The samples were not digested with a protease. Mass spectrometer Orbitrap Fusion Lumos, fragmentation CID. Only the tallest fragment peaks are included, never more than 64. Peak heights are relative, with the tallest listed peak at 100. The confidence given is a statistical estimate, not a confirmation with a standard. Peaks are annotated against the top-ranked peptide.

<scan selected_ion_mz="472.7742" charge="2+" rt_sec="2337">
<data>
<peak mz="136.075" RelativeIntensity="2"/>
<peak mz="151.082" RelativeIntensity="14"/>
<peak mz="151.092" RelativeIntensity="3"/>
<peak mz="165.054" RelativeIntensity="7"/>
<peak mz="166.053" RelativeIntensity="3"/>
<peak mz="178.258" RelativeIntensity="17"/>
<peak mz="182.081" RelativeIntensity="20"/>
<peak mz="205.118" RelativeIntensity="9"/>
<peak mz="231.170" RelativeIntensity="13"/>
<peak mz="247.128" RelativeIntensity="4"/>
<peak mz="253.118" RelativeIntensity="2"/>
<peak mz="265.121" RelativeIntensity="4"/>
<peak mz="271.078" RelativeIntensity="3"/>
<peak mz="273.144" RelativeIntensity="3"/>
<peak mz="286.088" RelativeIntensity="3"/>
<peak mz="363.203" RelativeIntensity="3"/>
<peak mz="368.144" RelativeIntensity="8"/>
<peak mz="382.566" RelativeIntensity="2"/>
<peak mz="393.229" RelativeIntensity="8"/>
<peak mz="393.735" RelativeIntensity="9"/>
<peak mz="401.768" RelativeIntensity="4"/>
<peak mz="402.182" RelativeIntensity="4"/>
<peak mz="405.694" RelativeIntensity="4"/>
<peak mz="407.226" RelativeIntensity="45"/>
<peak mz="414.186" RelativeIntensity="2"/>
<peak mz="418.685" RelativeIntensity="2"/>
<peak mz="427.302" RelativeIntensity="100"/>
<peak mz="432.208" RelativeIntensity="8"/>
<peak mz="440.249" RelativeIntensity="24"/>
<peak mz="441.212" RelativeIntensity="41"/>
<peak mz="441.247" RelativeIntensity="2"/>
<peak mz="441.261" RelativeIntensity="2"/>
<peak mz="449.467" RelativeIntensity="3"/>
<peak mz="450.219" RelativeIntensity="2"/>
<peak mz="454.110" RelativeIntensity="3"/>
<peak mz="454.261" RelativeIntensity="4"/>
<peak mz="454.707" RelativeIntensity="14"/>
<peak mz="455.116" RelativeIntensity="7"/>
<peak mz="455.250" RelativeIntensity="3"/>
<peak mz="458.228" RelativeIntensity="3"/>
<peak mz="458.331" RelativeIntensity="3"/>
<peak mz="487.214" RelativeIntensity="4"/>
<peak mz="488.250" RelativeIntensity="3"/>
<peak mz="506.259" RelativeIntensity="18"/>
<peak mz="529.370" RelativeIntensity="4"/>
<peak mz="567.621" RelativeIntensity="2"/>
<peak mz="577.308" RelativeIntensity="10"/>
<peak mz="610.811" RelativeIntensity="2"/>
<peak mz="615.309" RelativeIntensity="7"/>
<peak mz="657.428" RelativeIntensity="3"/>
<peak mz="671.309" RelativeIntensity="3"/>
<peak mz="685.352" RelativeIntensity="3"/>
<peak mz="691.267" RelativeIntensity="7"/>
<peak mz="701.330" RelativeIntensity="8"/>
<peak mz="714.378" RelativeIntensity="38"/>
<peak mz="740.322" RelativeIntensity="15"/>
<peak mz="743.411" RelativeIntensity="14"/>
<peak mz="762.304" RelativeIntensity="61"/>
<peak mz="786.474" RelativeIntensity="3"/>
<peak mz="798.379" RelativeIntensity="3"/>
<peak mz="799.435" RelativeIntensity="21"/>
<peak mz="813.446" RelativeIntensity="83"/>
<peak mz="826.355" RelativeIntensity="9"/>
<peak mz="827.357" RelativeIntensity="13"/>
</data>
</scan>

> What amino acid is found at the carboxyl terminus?
Leucine or isoleucine (L/I).

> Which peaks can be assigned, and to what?
231.170 = y2; 393.735 = y7^2+; 407.226 = b8^2+; 458.331 = y4; 487.214 = b5; 529.370 = y5; 615.309 = b6; 657.428 = y6; 714.378 = b7; 786.474 = y7; 813.446 = b8

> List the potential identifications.
SAEQAKVVL (0.99)

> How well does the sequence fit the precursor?
The theoretical m/z is 472.7742, which gives an error of 0.0 ppm.